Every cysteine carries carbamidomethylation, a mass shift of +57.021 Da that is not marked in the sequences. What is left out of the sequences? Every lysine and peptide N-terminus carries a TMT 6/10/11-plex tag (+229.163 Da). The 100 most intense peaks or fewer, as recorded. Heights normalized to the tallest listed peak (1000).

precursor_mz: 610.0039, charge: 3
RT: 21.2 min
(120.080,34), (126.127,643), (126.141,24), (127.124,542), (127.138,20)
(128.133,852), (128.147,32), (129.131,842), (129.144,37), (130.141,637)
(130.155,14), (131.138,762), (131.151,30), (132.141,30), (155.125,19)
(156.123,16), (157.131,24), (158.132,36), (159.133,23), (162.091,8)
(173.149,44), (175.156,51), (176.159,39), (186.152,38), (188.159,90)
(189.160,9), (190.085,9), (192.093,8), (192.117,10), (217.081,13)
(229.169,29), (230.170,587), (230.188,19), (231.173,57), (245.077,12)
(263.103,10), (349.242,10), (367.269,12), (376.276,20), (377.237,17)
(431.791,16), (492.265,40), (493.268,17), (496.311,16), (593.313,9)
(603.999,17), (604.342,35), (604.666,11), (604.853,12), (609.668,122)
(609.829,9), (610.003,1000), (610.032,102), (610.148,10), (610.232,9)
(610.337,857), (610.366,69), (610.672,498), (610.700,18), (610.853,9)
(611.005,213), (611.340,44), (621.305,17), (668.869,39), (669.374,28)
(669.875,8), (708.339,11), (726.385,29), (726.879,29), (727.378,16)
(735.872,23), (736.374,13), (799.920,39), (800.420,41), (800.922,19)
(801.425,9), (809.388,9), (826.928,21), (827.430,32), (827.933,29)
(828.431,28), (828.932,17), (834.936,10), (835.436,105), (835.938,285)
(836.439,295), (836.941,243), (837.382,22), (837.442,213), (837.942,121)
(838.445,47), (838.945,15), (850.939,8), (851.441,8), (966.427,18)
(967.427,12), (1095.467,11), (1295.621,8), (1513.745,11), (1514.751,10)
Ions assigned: 376.276 = y1 | 367.269 = y2^2 | 431.791 = y3^2 | 496.311 = y4^2 | 668.869 = y7^2 | 726.385 = y8^2 | 377.237 = b1 | 492.265 = b2 | 621.305 = b3 | 708.339 = b4 | 837.382 = b5 | 966.427 = b6 | 1095.467 = b7 | 349.242 = a1 | 593.313 = a3 | 809.388 = a5 | 603.999 = precursor-18^3 | 610.003 = precursor^3 | 120.080 = Imm-F | 230.170 = cleaved tag | 126.127 = tag reporter | 127.124 = tag reporter | 127.138 = tag reporter | 128.133 = tag reporter | 129.131 = tag reporter | 129.144 = tag reporter | 130.141 = tag reporter | 131.138 = tag reporter | 131.151 = tag reporter | 132.141 = tag reporter 13C | 231.173 = cleaved tag 13C | 493.268 = b2 13C | 669.374 = y7^2 13C | 669.875 = y7^2 13C2 | 967.427 = b6 13C
Assignment: FDESEEEKK (prob. 99%)
PTMs: only the fixed ones; Formula: C72[13C]12H133N14[15N]3O27; Calculated mass: 1826.9870 Da; Precursor error: +1.5 ppm; Precursor neutral mass: 1826.990 Da

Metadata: Sample conditions: organism: Haematococcus pluvialis; material: extracellular vesicles from culture medium; treatment: high light (350 µmol/m2/s) and sodium acetate (45 mM) stress; extract: exosome protein extraction kit, tryptic peptides; method: TMT labelling, HPLC fractionation, LC-MS/MS. The sample was digested using trypsin.